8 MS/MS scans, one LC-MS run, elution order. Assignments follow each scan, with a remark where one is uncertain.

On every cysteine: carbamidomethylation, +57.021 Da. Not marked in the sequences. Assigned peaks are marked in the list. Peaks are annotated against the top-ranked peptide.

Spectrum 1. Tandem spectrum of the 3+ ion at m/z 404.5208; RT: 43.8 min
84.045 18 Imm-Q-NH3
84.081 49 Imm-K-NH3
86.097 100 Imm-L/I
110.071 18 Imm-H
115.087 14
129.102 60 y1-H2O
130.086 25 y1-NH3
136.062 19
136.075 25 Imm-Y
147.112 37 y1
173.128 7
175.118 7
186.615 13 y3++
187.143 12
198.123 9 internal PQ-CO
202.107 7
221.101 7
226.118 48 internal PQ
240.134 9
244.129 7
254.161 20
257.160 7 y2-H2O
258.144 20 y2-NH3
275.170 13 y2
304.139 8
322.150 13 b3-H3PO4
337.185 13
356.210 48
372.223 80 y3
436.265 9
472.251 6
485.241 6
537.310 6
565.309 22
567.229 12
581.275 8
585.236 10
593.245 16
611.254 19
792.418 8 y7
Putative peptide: TT[Phospho]HYGSLPQK (prob. 0.40); or T[Phospho]THYGSLPQK (prob. 0.20); or TTHYGS[Phospho]LPQK (prob. 0.20); or TTHY[Phospho]GSLPQK (prob. 0.05)
Positional isomers that this scan does not fully resolve.

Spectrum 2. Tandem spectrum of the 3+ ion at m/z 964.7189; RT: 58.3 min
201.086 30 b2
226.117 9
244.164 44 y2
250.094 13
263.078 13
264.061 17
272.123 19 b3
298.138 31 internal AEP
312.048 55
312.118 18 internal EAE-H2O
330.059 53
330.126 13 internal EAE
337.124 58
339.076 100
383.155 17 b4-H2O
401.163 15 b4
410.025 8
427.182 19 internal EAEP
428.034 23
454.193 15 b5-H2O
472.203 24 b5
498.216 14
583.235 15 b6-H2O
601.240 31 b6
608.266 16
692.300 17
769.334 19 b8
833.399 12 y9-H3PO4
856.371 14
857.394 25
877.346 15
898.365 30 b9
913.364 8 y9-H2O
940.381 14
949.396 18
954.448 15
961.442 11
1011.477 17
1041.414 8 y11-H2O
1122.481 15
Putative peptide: EAAEAEPAEPGS[Phospho]PSAETEGASASSTSS[Phospho]PK (prob. 0.35); or EAAEAEPAEPGSPSAET[Phospho]EGASASSTSS[Phospho]PK (prob. 0.15); or EAAEAEPAEPGSPSAETEGAS[Phospho]ASSTSS[Phospho]PK (prob. 0.05); or EAAEAEPAEPGSPS[Phospho]AETEGASASSTSS[Phospho]PK (prob. 0.05); or something unlisted (prob. 0.40)
Positional isomers that this scan does not fully resolve.

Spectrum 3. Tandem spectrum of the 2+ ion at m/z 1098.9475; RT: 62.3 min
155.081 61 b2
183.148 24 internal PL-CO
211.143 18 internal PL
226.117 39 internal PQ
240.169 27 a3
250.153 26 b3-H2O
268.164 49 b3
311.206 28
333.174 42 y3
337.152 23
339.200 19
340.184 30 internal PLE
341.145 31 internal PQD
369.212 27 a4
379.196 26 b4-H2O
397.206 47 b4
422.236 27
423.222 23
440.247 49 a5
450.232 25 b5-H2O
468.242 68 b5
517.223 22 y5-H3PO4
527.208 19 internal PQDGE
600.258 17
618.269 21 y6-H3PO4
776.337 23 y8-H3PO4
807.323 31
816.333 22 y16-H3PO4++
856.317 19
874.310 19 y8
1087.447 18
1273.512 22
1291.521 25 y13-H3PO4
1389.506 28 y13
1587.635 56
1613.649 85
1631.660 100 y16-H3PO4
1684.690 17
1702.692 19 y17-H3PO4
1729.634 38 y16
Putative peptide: GPLEAPQDGEAEEGTTS[Phospho]DGEK (prob. 0.80); or GPLEAPQDGEAEEGTT[Phospho]SDGEK (prob. 0.10)
Positional isomers that this scan does not fully resolve.

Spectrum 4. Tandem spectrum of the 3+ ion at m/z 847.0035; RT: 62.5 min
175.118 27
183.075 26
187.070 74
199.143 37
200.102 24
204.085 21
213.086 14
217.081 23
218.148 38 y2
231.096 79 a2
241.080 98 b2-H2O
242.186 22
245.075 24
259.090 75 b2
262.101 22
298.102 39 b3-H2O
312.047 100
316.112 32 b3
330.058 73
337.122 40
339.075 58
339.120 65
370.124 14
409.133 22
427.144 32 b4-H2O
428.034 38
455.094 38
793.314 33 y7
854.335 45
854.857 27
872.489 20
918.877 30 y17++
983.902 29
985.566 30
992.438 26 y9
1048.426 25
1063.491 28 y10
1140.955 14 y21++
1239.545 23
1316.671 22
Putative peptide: EEGEEEEGAEEEEAAKDESEDAK (prob. 0.90)
Precursor mass error: -0.1 ppm; Intensity explained: 35%; Order taken from the database: E7-E13, A15-K16, D17-D21, A22-K23

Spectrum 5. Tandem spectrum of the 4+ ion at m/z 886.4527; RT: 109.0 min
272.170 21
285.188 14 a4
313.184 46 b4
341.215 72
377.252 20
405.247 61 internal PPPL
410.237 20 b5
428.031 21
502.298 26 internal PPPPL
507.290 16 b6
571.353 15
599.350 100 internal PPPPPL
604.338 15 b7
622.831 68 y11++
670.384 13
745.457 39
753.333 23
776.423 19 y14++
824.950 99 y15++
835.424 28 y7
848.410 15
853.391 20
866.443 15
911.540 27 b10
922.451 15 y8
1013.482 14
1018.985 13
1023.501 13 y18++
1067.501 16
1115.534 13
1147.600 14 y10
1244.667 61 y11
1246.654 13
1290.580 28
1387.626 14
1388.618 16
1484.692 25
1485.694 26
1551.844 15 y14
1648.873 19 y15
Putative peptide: AAVAPPPPPLPGSSNSGS[Phospho]ETPPPLPPKSPSFQTQK (prob. 0.20); or AAVAPPPPPLPGSSNS[Phospho]GSETPPPLPPKSPSFQTQK (prob. 0.20); or AAVAPPPPPLPGSSNSGSET[Phospho]PPPLPPKSPSFQTQK (prob. 0.20); or AAVAPPPPPLPGSS[Phospho]NSGSETPPPLPPKSPSFQTQK (prob. 0.15); or something unlisted (prob. 0.25)
Positional isomers that this scan does not fully resolve.

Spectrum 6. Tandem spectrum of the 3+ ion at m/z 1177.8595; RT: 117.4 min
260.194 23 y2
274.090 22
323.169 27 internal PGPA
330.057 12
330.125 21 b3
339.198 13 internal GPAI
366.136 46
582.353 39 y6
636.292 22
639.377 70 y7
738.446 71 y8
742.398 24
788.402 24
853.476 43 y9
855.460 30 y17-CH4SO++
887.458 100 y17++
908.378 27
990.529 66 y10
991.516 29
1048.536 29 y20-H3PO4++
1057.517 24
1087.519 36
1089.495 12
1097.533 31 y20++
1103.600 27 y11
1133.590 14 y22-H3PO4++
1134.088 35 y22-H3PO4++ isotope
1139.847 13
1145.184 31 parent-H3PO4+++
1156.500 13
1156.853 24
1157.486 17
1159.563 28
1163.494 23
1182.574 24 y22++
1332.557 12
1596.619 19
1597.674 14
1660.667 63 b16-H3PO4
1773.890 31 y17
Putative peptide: AEETGM[Oxidation]SSEDDGLPRS[Phospho]PPEM[Oxidation]SLLHDVGPGPAIK (prob. 0.85); or something unlisted (prob. 0.15)
Precursor mass error: -0.4 ppm; Intensity explained: 64%; Order taken from the database: A1-E3, T4-D11, G12-L13, P14-S16, P17-L22, P28-A31, I32-K33

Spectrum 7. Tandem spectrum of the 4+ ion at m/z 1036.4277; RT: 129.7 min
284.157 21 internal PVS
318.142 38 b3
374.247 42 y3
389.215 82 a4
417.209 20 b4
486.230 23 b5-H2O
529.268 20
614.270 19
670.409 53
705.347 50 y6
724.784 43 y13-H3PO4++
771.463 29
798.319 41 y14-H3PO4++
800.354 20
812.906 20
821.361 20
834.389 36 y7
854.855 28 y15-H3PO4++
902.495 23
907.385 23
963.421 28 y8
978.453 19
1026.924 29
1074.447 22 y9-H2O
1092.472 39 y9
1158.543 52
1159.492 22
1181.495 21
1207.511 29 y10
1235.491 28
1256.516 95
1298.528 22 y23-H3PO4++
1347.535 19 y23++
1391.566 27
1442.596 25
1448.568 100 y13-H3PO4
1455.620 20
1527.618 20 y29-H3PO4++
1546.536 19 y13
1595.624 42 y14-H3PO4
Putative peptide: YGPVSVADTTGSGAADAKDDDDIDLFGS[Phospho]DDEEESEDAKR (prob. 0.90)
Precursor mass error: -2.5 ppm; Intensity explained: 58%; Order taken from the database: Y1-P3, S5-D16, A17-F26, G27-D29, S34-D36, A37-R39

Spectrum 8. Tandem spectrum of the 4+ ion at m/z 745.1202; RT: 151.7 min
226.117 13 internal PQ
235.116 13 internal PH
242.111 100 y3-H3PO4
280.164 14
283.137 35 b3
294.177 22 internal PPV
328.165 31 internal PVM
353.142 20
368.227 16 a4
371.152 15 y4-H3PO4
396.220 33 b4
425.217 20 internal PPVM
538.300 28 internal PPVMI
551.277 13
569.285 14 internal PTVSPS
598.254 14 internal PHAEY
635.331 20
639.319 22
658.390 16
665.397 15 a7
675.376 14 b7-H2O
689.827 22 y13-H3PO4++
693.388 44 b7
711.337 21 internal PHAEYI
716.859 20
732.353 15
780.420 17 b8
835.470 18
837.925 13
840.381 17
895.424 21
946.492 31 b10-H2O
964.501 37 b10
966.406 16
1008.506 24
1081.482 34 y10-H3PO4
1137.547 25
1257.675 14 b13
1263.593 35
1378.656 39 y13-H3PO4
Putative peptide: GPQLPTVSPSPPVMIPTVPHAEYIEGS[Phospho]P (prob. 0.90)
Precursor mass error: +5.8 ppm; Intensity explained: 68%; Order taken from the database: G1-Q3, P5-V7, P9-S10, P11-V13, M14-P28

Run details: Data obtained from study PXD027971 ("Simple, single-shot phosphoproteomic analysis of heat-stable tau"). Species listed for the study: Macaca mulatta and Rattus norvegicus. The enzyme used for digestion was trypsin. Spectra were acquired on Q Exactive.